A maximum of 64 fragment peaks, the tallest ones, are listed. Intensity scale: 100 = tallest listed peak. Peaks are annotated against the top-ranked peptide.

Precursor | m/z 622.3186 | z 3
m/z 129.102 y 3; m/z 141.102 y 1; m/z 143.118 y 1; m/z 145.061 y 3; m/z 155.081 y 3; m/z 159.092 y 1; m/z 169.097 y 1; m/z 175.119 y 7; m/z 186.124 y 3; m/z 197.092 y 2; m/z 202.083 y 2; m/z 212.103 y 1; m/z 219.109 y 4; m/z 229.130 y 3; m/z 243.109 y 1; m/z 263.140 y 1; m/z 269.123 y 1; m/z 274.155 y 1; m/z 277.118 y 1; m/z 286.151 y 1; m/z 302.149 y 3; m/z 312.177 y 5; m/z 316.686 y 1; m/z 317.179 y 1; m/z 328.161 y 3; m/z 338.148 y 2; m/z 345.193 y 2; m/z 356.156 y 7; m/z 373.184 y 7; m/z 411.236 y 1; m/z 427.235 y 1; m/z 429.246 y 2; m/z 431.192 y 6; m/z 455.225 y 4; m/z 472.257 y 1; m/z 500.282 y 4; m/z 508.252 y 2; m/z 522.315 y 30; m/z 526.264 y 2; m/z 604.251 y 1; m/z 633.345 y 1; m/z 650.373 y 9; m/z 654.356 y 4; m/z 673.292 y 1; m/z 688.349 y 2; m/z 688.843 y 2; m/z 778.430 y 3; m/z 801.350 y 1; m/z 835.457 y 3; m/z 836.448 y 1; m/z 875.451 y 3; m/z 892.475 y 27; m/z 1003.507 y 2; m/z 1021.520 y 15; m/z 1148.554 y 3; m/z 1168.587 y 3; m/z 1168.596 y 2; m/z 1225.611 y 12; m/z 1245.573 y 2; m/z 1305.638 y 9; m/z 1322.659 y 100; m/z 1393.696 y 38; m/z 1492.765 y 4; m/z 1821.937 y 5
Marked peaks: 141.10 [int. AP-CO], 145.06 [b2], 155.08 [int. PG], 169.10 [int. AP], 175.12 [y1], 202.08 [b3], 229.13 [int. GK(carb)], 243.11 [int. GGQ], 263.14 [b6-H2O²⁺], 277.12 [int. FE], 286.15 [int. GGK(carb)], 302.15 [int. PGF], 312.18 [y2], 317.18 [y5-NH3²⁺], 356.16 [b4-NH3], 373.18 [b4], 431.19 [int. PGFE], 455.23 [b5-NH3], 522.32 [y4], 526.26 [b6-NH3], 633.35 [y5-NH3], 650.37 [y5], 688.35 [y13-H2O²⁺], 688.84 [y13-NH3²⁺], 778.43 [y6], 835.46 [y7], 875.45 [y8-NH3], 892.48 [y8], 1003.51 [y9-H2O], 1021.52 [y9], 1168.59 [y10], 1225.61 [y11], 1305.64 [y12-NH3], 1322.66 [y12], 1393.70 [y13], 1492.77 [y14]
Best candidate: SGGK(carb)VAPGFEGGQQPLHR - 0.90
Mods: carbamylation on K4 | Chemical formula: C80H125N27O25 | Precursor error: -0.0 ppm | Backbone bonds with an ion: 15 of 17 | Protein: Large ribosomal subunit protein uL15 (rplO, Q9HWF4) | Residues: 42-59 | Taxon: Pseudomonas aeruginosa | Neutral mass: 1863.934 Da

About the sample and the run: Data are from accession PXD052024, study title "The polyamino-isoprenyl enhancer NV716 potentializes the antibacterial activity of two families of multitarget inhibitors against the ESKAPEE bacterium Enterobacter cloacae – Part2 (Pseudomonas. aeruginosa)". The analysed material came from Pseudomonas aeruginosa BWHPSA046. Sample details: strain: PAO1; material: total cell lysate; extract: streptavidin enrichment of desthiobiotin-clicked proteins. The digest was prepared with trypsin. The instrument used was Q Exactive Plus. Fragment peaks have been charge-reduced to 1+ wherever their charge could be determined.